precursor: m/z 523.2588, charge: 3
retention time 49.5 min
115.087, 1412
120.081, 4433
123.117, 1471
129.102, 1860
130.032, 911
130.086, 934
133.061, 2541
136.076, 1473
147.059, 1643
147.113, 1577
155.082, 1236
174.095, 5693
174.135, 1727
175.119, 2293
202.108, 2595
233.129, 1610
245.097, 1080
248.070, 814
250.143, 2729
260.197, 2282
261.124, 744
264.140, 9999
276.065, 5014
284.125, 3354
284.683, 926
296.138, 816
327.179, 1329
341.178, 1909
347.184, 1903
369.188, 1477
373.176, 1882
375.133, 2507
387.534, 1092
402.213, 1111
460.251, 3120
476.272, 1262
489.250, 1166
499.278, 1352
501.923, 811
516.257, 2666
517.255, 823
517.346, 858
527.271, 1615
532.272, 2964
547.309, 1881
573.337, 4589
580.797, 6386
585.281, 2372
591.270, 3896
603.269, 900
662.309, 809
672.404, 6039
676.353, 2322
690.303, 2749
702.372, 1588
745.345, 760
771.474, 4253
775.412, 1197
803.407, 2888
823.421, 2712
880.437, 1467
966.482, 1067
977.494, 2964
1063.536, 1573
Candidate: RW(kyn)PM(ox)PGFEASELK
Confidence: 85%
Could also be: RW(kyn)P(ox)MPGFEASELK (confidence 5%)
Monoisotopic mass: 1566.7501 Da
Explained intensity: 30%
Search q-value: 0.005
Protein: Serine hydroxymethyltransferase (SHMT2, D8LFD6)
Position in protein: 453-465
Protein's organism: Ectocarpus siliculosus
Measured neutral mass: 1566.755 Da
Residues the ladder does not order: R1-W2, P3-M4, S10-E11
Identified fragments for the leading candidate: y1 at 147.11, y2 at 260.20, y4 at 476.27, y5 at 547.31, y6 at 676.35, y7 at 823.42, y8 at 880.44, y9 at 977.49, y9^2+ at 489.25, b2 at 347.18, b2^2+ at 174.10, b4 at 591.27, b4^2+ at 296.14, b6 at 745.35, b6^2+ at 373.18, y1-H2O at 129.10, y1-NH3 at 130.09, b4-CH4SO at 527.27, precursor-CH4SO^3+ at 501.92, precursor-H2O^3+ at 517.26, imm(F) at 120.08

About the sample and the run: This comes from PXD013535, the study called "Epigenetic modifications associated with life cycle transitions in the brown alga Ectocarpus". Organism(s): Ectocarpus siliculosus. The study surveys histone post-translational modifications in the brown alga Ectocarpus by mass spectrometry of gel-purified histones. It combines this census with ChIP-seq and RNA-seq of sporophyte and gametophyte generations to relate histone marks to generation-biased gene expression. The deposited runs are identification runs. Sample details: strain: Ec32; material: histones from isolated nuclei; extract: acid-extracted histones, SDS-PAGE gel band, protease digest. Peptides were generated by digestion with trypsin. MS instrument: Q Exactive HF-X | fragmentation: HCD.